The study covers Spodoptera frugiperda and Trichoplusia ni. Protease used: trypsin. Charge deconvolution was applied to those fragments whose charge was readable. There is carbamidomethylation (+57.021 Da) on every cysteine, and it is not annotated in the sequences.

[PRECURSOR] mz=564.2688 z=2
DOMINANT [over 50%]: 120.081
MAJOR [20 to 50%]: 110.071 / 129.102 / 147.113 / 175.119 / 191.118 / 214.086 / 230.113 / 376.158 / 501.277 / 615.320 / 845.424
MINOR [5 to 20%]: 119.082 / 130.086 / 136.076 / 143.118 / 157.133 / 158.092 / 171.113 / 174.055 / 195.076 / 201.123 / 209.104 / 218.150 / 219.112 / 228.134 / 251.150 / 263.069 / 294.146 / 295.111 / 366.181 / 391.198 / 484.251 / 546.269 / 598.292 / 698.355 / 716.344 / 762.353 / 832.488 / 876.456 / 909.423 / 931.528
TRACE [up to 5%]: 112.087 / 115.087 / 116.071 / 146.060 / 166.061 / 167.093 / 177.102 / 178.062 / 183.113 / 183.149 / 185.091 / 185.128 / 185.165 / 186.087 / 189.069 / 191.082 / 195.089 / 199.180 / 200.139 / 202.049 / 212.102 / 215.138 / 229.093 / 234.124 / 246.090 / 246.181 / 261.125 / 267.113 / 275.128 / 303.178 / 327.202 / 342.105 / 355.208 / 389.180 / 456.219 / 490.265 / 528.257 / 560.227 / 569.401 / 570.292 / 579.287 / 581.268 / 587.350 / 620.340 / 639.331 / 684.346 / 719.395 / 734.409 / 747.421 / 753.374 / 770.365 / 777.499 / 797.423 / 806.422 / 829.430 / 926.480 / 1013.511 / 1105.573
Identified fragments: y1 +R at 175.119, y2 +Q at 303.178, y4 +PT at 501.277, y5 +N at 615.320, y6 +M[+15.9949] at 762.353, y7 +F at 909.423, b2 +AF at 219.112, b3 +F at 366.181, y1-NH3 at 158.092, y4-NH3 at 484.251, y5-NH3 at 598.292, y6-CH4SO at 698.355, y7-CH4SO at 845.424, a2 at 191.118, imm R-NH3 at 112.087, imm F at 120.081
Sequences that fit:
  AFFM[+15.9949]NPTQR	99%
Modifications: oxidation on M4 | Precursor mass error: +0.1 ppm | Share of listed intensity explained: 39% | Bonds covered: 6 of 8 | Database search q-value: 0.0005 | Precursor neutral mass: 1126.523 Da | Stretches of unproven order: A1-F2, P6-T7